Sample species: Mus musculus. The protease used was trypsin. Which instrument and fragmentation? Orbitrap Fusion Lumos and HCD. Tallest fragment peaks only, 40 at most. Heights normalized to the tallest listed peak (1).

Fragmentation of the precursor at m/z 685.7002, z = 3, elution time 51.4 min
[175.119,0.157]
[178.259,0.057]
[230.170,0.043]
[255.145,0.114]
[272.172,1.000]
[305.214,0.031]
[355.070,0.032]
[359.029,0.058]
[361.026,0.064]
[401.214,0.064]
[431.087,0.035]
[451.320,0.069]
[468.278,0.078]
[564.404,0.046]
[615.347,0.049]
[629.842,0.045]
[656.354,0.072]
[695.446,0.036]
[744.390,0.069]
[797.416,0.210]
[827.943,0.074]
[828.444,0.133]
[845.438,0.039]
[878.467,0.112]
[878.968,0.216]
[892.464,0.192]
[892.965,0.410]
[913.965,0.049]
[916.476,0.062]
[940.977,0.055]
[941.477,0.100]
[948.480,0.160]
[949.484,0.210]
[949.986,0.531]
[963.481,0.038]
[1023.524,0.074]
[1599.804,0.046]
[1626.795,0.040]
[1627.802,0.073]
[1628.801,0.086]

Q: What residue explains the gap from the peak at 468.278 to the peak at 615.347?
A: The gap comes to 147.069. The residue that fits is phenylalanine (F), residue mass 147.068.

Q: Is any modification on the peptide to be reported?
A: Yes. Present: a TMTpro tag on the N-terminus.

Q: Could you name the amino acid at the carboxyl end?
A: R, arginine.

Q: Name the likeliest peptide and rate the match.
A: (tmtpro)-YFETAVSRPGLEEPR
Confidence: high, 99%

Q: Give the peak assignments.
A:
ion	m/z
y1	175.119
y2-NH3	255.145
y2	272.172
cleaved tag	305.214
y3	401.214
b1	468.278
b2	615.347
b8++	629.842
y12++	656.354
b3	744.390
y7	797.416
b12++	827.943
b12++ 13C	828.444
b4	845.438
b13++	892.464
b5	916.476
y9-NH3	1023.524

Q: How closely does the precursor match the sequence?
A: From the calculated m/z, 685.6992, an error of +1.5 ppm follows.

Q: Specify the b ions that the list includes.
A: b1, b2, b3, b4, b5, b8, b12 and b13.

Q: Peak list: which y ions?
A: y1, y2, y3, y7 and y12.